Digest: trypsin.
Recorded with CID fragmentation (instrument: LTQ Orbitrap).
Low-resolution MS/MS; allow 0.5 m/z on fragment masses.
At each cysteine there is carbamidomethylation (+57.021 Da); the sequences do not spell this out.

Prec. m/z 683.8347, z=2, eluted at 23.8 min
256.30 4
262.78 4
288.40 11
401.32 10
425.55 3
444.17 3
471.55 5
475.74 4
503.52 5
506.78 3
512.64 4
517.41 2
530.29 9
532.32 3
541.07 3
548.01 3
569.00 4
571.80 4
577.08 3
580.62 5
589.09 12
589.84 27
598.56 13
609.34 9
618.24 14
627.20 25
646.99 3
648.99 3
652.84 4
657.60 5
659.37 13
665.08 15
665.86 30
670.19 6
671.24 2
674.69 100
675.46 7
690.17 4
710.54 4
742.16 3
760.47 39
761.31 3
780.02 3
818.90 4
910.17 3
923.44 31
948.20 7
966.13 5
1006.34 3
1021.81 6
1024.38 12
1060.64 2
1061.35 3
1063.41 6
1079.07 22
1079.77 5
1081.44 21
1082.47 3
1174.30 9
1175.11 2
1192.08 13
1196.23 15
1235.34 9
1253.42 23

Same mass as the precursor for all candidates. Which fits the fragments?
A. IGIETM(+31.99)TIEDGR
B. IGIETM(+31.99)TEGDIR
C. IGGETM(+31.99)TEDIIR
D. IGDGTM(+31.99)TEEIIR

IGDGTM(+31.99)TEEIIR, choice D. The counts of b and y ions that match are 8 for A, 9 for B, 9 for C and 18 for D.

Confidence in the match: strong
Fragment assignments: 288.40 -> y2 | 401.32 -> y3 | 530.29 -> y4 | 659.37 -> y5 | 760.47 -> y6 | 923.44 -> y7 | 1024.38 -> y8 | 1081.44 -> y9 | 1196.23 -> y10 | 1253.42 -> y11 | 627.20 -> y11++ | 444.17 -> b5 | 966.13 -> b9 | 1006.34 -> y8-H2O | 1063.41 -> y9-H2O | 589.84 -> y10-H2O++ | 618.24 -> y11-H2O++ | 589.09 -> b6-H2O | 690.17 -> b7-H2O | 948.20 -> b9-H2O | 1061.35 -> b10-H2O | 1174.30 -> b11-H2O | 674.69 -> precursor-H2O++ | 761.31 -> y6 isotope | 1082.47 -> y9 isotope | 1175.11 -> b11-H2O isotope